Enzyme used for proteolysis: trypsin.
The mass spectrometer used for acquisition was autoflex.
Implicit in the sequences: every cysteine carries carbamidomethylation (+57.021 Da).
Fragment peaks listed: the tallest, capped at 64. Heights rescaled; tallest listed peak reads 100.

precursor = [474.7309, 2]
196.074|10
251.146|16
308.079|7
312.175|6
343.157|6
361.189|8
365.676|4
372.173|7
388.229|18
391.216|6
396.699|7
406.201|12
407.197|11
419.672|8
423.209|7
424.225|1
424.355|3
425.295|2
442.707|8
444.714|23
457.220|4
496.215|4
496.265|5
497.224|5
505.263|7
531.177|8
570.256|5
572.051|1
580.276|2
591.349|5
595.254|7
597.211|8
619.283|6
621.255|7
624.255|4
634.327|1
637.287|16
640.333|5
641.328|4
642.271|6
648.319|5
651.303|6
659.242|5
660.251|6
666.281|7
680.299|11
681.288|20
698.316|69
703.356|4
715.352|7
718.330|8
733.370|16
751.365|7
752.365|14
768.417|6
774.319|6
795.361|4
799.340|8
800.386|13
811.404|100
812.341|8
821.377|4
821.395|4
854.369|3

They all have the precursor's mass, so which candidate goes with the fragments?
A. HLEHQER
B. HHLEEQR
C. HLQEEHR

Answer: C
How many b and y ions does each candidate match? 4 for A, 2 for B and 7 for C.

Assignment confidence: probable, 95%
Matched peaks: 251.146 [b2]; 312.175 [y2]; 406.201 [y6^2]; 423.209 [y3-18]; 570.256 [y4]; 619.283 [b5-18]; 637.287 [b5]; 680.299 [y5-18]; 681.288 [y5-17]; 698.316 [y5]; 811.404 [y6]